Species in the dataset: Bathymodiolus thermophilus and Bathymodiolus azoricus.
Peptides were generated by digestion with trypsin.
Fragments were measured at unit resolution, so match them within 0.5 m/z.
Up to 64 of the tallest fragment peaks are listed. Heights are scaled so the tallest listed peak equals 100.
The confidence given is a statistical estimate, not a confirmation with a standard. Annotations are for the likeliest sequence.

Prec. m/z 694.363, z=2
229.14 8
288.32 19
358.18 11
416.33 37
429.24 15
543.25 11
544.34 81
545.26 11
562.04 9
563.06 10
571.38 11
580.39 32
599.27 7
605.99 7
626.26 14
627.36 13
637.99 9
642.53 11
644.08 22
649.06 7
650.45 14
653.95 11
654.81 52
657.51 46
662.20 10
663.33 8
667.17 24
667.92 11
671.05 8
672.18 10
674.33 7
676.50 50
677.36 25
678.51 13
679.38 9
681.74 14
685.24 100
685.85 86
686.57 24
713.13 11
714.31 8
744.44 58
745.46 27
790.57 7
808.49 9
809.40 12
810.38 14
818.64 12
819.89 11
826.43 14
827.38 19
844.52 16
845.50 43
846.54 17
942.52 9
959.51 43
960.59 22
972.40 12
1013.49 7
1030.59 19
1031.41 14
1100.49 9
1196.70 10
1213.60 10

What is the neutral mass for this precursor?
Applying (m/z − 1.00728) × 2 yields 1386.711 Da.

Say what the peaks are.
y2 = 288.32, y3 = 416.33, y4 = 544.34, y5 = 657.51, y6 = 744.44, y7 = 845.50, y8 = 959.51, y9 = 1030.59, y10++ = 580.39, y11++ = 637.99, b2 = 229.14, b3 = 358.18, b4 = 429.24, b5 = 543.25, b8 = 844.52, b9 = 972.40, b10 = 1100.49, b11 = 1213.60, y8-NH3 = 942.52, y9-NH3 = 1013.49, b6-H2O = 626.26, b8-H2O = 826.43, b8-NH3 = 827.38, b11-NH3 = 1196.70, p-H2O++ = 685.24, y4 isotope = 545.26, y6 isotope = 745.46, y7 isotope = 846.54, y8 isotope = 960.59, y9 isotope = 1031.41

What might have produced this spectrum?
LDEANTSIQQLR (99%)

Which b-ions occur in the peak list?
b2, b3, b4, b5, b8, b9, b10 and b11.

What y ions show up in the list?
y2, y3, y4, y5, y6, y7, y8, y9, y10 and y11.

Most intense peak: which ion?
m/z 685.24, ion p-H2O++, the whole peptide after loss of water.